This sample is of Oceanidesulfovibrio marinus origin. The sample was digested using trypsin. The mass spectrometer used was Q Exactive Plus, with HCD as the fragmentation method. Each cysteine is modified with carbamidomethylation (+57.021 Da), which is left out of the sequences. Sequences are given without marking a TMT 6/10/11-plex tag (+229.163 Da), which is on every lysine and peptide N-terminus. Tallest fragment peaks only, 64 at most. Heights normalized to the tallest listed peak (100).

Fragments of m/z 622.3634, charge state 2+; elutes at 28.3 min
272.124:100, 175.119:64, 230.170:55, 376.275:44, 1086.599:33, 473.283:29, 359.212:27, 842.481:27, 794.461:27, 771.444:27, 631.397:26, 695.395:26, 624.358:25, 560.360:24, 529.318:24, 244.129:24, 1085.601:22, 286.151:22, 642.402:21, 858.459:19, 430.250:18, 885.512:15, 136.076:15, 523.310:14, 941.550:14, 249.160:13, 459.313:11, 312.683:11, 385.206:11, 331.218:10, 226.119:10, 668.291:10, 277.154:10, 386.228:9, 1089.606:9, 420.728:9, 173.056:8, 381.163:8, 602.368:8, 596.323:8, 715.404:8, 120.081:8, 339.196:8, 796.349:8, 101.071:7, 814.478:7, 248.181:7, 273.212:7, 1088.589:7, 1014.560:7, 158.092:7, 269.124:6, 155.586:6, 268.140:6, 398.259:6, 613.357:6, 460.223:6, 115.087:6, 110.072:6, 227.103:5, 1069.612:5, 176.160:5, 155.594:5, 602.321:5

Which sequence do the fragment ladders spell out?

The 2+ precursor ion, m/z 622.3634, has neutral mass 1242.712 Da.

The y ladder begins at 19.018 (water plus a proton) and is read from the C-terminus:
y1 175.119: +156.101 = R
y 473.283: +298.164 = residues not identified by this step
y 602.321: +129.038 = E
y 715.404: +113.083 = L/I
y 814.478: +99.074 = V
y 885.512: +71.034 = A
Intact peptide (MH+) less the final y ion: 358.21 = E with the terminal +229.16

b ladder (N-terminus first), start = proton (1.007):
b1 359.212: +358.205 = E with the terminal +229.16
b2 430.250: +71.038 = A
b3 529.318: +99.068 = V
b4 642.402: +113.084 = L/I
b5 771.444: +129.042 = E
b6 842.481: +71.037 = A
b7 941.550: +99.069 = V
b8 1069.612: +128.062 = Q
The whole peptide (MH+ - H2O) lies 156.10 above the last b ion, matching R

Sequence matched: EAVLEAVQR (theoretical mass 1242.713 Da). Telling L from I takes more than these masses.

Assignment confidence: very strong
Explained peaks: y1 175.12, y4 473.28, y5 602.32, y6 715.40, y7 814.48, y8 885.51, b1 359.21, b2 430.25, b3 529.32, b4 642.40, b5 771.44, b6 842.48, b7 941.55, b8 1069.61, y1-NH3 158.09, y2-NH3 286.15, a1 331.22, parent-H2O^2 613.36, imm Q 101.07, intact tag 230.17